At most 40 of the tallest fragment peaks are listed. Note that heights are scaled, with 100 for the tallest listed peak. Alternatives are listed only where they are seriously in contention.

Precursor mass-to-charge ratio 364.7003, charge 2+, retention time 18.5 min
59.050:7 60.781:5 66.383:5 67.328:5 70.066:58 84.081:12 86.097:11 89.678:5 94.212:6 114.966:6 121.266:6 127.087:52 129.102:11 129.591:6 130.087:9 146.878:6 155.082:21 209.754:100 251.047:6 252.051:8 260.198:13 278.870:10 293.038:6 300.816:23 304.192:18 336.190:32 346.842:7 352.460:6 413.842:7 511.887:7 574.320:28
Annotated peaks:
immonium P	70.066
a(2)	127.087
y(6)++	336.190
y(5)	574.320
b(2)	155.082
y(2)	260.198
immonium K-NH3	84.081
y(1)-H2O	129.102
immonium L/I	86.097
y(1)-NH3	130.087
Possible sequences:
* GPGQELK 0.95
Modified residues: none
Chemical formula: C31H53N9O11
Cleavages seen: 3 of 6
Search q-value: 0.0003
Source protein: Transcription regulator LexA (lexA, P73722)
Precursor neutral mass: 727.386 Da
Residues whose order the peaks leave open: G3-E5, L6-K7

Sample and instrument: The sample derives from Synechocystis sp. PCC 6803 substr. GT-I. Experimental condition: strain: PCC 6803 substrain GT-I; material: cells; medium: BG-11; setting: turbidostat photobioreactor, artificial day-night light regime, 7% CO2. Digestion was done with trypsin. These are HCD spectra acquired on Q Exactive HF.